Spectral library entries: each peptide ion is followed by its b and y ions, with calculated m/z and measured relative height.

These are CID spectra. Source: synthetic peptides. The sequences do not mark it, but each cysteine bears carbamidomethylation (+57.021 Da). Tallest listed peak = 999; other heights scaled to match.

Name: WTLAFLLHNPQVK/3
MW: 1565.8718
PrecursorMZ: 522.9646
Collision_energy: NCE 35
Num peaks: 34
147.113 1 y1
236.150 1 y4(2+)
246.181 5 y2
288.134 86 b2
293.171 1 y5(2+)
361.701 65 y6(2+)
374.240 3 y3
401.218 6 b3
418.243 81 y7(2+)
471.293 51 y4
472.255 20 b4
474.785 134 y8(2+)
491.779 14 b8(2+)
548.319 68 y9(2+)
548.801 61 b9(2+)
583.838 350 y10(2+)
585.336 61 y5
597.327 8 b10(2+)
619.324 4 b5
640.380 999 y11(2+)
661.356 8 b11(2+)
690.904 321 y12(2+)
710.890 129 b12(2+)
722.394 47 y6
732.408 6 b6
835.478 16 y7
845.492 2 b7
948.562 3 y8
982.551 1 b8
1095.631 1 y9
1096.594 1 b9
1166.668 1 y10
1193.647 1 b10
1321.705 1 b11

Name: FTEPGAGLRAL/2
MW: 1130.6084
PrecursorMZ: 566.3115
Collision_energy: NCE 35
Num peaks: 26
203.139 22 y2
249.123 85 b2
265.176 1 y5(2+)
300.695 1 y6(2+)
329.206 16 y7(2+)
359.240 79 y3
377.732 313 y8(2+)
378.166 313 b3
442.253 121 y9(2+)
465.246 33 b9(2+)
472.324 41 y4
475.219 6 b4
492.777 22 y10(2+)
500.764 161 b10(2+)
529.346 182 y5
532.240 18 b5
600.383 29 y6
603.277 72 b6
657.404 39 y7
660.299 12 b7
754.457 999 y8
773.383 28 b8
883.500 125 y9
929.484 25 b9
984.547 5 y10
1000.521 6 b10

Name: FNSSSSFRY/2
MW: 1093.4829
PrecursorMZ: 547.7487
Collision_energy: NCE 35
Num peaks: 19
182.081 69 y1
262.119 617 b2
330.161 3 y5(2+)
338.182 127 y2
349.151 128 b3
417.193 11 y7(2+)
436.183 41 b4
457.212 194 b8(2+)
474.215 18 y8(2+)
485.251 150 y3
523.215 41 b5
572.283 286 y4
610.247 17 b6
659.315 476 y5
746.347 378 y6
757.315 14 b7
833.379 999 y7
913.416 118 b8
947.422 56 y8

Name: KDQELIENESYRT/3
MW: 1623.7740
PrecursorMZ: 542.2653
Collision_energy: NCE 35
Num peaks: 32
244.129 94 b2
251.119 3 b4(2+)
263.635 15 y4(2+)
276.167 169 y2
307.661 61 b5(2+)
328.156 16 y5(2+)
364.203 350 b6(2+)
372.188 41 b3
385.177 239 y6(2+)
428.724 244 b7(2+)
439.230 425 y3
449.699 330 y7(2+)
485.746 127 b8(2+)
501.230 109 b4
506.241 148 y8(2+)
526.262 999 y4
550.267 319 b9(2+)
562.783 25 y9(2+)
593.783 328 b10(2+)
614.314 664 b5
655.305 184 y5
675.315 61 b11(2+)
691.333 17 y11(2+)
727.398 738 b6
748.847 12 y12(2+)
753.365 952 b12(2+)
769.348 227 y6
856.441 280 b7
898.390 125 y7
970.484 56 b8
1011.474 17 y8
1099.527 3 b9

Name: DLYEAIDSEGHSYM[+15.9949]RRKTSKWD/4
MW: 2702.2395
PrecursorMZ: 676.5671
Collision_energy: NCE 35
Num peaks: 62
224.613 1 y3(2+)
229.118 46 b2
255.469 1 y6(3+)
268.129 1 y4(2+)
307.503 1 y7(3+)
318.653 1 y5(2+)
320.124 6 y2
359.537 2 y8(3+)
382.701 1 y6(2+)
392.182 36 b3
408.549 2 y9(3+)
448.219 2 y3
521.224 24 b4
535.251 3 y4
537.600 5 y12(3+)
556.607 11 y13(3+)
592.261 34 b5
595.258 4 b15(3+)
599.621 11 y14(3+)
612.319 2 y9(2+)
615.767 29 b11(2+)
628.632 56 y15(3+)
636.299 6 y5
659.283 19 b12(2+)
666.974 23 y16(3+)
693.851 3 y10(2+)
705.345 388 b6
737.367 3 y11(2+)
740.815 2 b13(2+)
752.683 2 b19(3+)
764.394 2 y6
795.381 10 b20(3+)
805.896 21 y12(2+)
814.333 41 b14(2+)
820.372 89 b7
825.717 999 y20(3+)
834.407 11 y13(2+)
857.408 3 b21(3+)
863.411 7 y21(3+)
892.383 5 b15(2+)
898.928 12 y14(2+)
907.404 1 b8
920.495 3 y7
942.445 29 y15(2+)
970.434 1 b16(2+)
999.958 10 y16(2+)
1034.481 2 b17(2+)
1036.447 1 b9
1056.500 6 y17(2+)
1076.596 1 y8
1085.005 1 b18(2+)
1092.019 16 y18(2+)
1093.468 7 b10
1128.521 1 b19(2+)
1156.540 1 y19(2+)
1223.631 1 y9
1230.527 1 b11
1285.608 1 b21(2+)
1294.614 1 y21(2+)
1317.559 1 b12
1480.623 1 b13
1610.786 1 y12